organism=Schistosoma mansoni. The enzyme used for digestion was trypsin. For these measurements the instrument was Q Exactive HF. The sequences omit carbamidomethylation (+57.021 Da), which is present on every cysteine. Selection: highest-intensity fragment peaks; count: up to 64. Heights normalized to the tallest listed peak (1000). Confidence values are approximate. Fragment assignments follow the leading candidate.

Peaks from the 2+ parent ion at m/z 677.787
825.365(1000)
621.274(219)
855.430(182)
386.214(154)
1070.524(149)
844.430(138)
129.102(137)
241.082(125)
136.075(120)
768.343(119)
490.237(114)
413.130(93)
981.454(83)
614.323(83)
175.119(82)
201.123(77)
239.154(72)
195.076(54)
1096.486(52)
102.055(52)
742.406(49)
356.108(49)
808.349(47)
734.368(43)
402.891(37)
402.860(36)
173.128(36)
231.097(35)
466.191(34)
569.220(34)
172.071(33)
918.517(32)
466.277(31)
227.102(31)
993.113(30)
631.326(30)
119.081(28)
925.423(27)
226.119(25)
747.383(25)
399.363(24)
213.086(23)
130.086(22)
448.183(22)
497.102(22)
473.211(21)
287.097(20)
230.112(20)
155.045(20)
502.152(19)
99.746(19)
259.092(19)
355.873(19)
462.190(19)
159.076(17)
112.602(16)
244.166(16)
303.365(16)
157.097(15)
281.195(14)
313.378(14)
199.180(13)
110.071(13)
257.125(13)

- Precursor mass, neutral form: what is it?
  1353.559 Da; that is (m/z − 1.00728) times 2.

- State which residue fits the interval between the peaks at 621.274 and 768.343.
  The match is phenylalanine (F): gap 147.069, residue mass 147.068.

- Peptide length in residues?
  It contains 13 residues.

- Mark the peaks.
  175.119	y1 +R
490.237	y5
621.274	y6 +M
768.343	y7 +F
825.365	y8 +G
981.454	y10 +GV
1096.486	y11 +D
259.092	b2 +EE
473.211	y5-NH3
808.349	y8-NH3
241.082	b2-H2O
356.108	b3-H2O
413.130	b4-H2O
569.220	b6-H2O
102.055	a1
231.097	a2
129.102	int(GV-CO)
157.097	int(GV)

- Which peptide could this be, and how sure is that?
  EEDGVGFMGGSNR
ID confidence: 99%
Alternatives: none

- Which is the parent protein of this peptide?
  Phosphatidylinositol-4,5-bisphosphate 4-phosphatase (A0A3Q0KD87), residues 110 to 122; the same sequence is also encoded elsewhere (other genes: 1).

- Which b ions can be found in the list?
  b2.

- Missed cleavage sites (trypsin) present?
  Missed sites: 0.

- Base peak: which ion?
  It is y8 at m/z 825.365: the last 8 residues (GFMGGSNR), charge 1+.